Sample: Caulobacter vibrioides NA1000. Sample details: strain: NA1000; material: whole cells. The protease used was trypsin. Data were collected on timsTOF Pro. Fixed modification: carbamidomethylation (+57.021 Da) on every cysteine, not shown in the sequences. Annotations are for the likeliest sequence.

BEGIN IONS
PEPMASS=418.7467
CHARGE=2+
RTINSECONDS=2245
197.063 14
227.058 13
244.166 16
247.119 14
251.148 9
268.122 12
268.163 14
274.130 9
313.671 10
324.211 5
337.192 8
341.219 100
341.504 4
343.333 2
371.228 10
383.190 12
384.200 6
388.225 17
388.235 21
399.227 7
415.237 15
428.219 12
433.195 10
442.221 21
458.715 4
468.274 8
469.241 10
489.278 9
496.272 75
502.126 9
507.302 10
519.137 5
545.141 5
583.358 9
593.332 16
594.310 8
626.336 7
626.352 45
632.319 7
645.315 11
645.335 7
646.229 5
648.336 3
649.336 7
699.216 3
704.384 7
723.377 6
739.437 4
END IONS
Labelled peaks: [(244.166, "y2"), (268.163, "b3"), (341.219, "y3"), (383.190, "int GLDP"), (496.272, "b5"), (593.332, "b6"), (626.352, "y6"), (739.437, "y7")]
Candidate peptides: {"PLGLDPPK": 0.95}
Modifications: none
Formula: C39H65N9O11
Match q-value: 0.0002
Neutral mass: 835.479 Da
Termini: one end was not made by the enzyme